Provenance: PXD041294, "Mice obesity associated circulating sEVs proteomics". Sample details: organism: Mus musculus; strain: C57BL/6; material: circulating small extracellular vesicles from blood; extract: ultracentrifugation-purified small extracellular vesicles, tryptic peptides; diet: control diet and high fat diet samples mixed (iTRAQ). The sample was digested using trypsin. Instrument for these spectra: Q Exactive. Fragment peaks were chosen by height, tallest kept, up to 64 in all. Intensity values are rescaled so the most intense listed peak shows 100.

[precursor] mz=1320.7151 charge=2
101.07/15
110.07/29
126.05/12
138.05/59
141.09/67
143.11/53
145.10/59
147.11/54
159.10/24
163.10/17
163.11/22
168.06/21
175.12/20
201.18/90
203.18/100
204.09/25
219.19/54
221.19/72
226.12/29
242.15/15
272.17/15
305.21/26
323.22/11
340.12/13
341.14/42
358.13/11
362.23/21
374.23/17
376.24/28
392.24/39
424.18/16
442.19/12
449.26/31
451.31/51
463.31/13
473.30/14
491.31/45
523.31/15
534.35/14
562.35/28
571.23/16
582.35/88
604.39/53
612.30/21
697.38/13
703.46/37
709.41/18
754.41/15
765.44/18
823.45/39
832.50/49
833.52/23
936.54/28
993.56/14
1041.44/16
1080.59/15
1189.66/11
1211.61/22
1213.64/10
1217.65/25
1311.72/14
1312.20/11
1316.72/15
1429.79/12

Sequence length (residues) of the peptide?
19 residues long.

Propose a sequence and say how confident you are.
1. [iTRAQ8plex]-GSIFNLGSHVLSLEQGN[Deamidated]MK[iTRAQ8plex] - 0.99

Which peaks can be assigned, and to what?
* 101.07 = Imm-Q
* 110.07 = Imm-H
* 305.21 = whole tag
* 362.23 = b1
* 449.26 = b2
* 451.31 = y1
* 534.35 = a3
* 562.35 = b3
* 582.35 = y2
* 697.38 = y3
* 709.41 = b4
* 754.41 = y4
* 823.45 = b5
* 936.54 = b6
* 993.56 = b7
* 1080.59 = b8
* 1211.61 = y8
* 1217.65 = b9
* 1311.72 = prec-18^2+
* 1312.20 = prec-17^2+
* 1316.72 = b10
* 1429.79 = b11

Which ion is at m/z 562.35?
You are looking at b3 at m/z 562.35, which corresponds to the first 3 residues (GSI), charge 1+.